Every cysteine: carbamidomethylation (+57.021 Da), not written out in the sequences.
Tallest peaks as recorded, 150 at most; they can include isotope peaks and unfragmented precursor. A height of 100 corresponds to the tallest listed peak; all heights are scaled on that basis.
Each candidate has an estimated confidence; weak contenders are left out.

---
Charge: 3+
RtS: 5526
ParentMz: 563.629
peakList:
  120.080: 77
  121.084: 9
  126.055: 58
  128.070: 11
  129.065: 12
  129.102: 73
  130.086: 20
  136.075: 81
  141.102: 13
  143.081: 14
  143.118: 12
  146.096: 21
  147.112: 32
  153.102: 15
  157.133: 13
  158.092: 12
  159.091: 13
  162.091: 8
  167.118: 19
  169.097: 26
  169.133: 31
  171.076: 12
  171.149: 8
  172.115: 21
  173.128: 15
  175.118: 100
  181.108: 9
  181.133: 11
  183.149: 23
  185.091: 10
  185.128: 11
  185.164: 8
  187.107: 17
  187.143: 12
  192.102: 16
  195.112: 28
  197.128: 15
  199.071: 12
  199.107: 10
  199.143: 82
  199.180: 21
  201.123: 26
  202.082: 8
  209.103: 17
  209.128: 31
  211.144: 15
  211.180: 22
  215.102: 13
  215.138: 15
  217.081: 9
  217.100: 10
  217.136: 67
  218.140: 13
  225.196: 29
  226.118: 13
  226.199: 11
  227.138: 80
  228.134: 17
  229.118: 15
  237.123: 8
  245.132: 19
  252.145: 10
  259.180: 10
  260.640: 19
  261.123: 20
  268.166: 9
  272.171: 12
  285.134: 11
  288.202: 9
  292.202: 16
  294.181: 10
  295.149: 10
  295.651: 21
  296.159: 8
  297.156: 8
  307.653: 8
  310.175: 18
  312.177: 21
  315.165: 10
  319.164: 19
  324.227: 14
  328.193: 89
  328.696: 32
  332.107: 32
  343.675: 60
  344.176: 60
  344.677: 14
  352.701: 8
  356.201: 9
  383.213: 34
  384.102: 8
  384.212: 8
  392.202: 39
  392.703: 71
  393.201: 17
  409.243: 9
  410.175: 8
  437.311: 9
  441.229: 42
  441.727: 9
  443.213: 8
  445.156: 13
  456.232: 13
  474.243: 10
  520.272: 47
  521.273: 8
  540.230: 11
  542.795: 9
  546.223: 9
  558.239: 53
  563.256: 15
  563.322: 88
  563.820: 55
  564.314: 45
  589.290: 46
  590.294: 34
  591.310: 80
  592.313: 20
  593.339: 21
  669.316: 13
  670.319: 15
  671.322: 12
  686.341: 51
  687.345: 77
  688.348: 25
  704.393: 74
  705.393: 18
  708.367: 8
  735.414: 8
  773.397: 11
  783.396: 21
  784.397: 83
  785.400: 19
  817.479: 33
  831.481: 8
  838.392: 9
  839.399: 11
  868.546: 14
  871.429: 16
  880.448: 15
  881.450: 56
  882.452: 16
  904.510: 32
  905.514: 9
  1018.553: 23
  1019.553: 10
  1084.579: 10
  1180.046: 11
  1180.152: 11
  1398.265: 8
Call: (+26.02)-LSTDDLNSLIAHAHR (0.85)
Calculated monoisotopic mass: 1687.8642 Da; Intensity explained: 26%; Bond coverage: 12 of 14; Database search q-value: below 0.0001; From protein: MICOS complex subunit MIC60 (IMMT, Q16891); Position in protein: 396-410
Assignments: 158.09 [y(1)-NH3+], 175.12 [y(1)+], 199.14 [a(2)+], 209.13 [b(2)-H2O+], 227.14 [b(2)+], 260.64 [y(4)++], 295.15 [y(2)-NH3+], 296.16 [y(5)++], 297.16 [int(LNS-H2O)], 310.18 [b(3)-H2O+], 312.18 [y(2)+], 315.17 [int(LNS)], 332.11 [int(TDD)], 352.70 [y(6)++], 383.21 [y(3)+], 384.21 [y(3)+ 13C], 409.24 [y(7)++], 443.21 [b(4)+], 520.27 [y(4)+], 521.27 [y(4)+ 13C], 540.23 [b(5)-H2O+], 558.24 [b(5)+], 591.31 [y(5)+], 592.31 [y(5)+ 13C], 704.39 [y(6)+], 705.39 [y(6)+ 13C], 817.48 [y(7)+], 904.51 [y(8)+], 905.51 [y(8)+ 13C], 1018.55 [y(9)+], 1019.55 [y(9)+ 13C]

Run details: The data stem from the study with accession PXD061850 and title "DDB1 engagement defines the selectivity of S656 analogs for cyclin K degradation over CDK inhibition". The sample derives from Homo sapiens. The sample: strain: OCI-AML5; material: cells. The proteins had been digested by trypsin. Acquisition details: instrument Q Exactive HF, fragmentation HCD.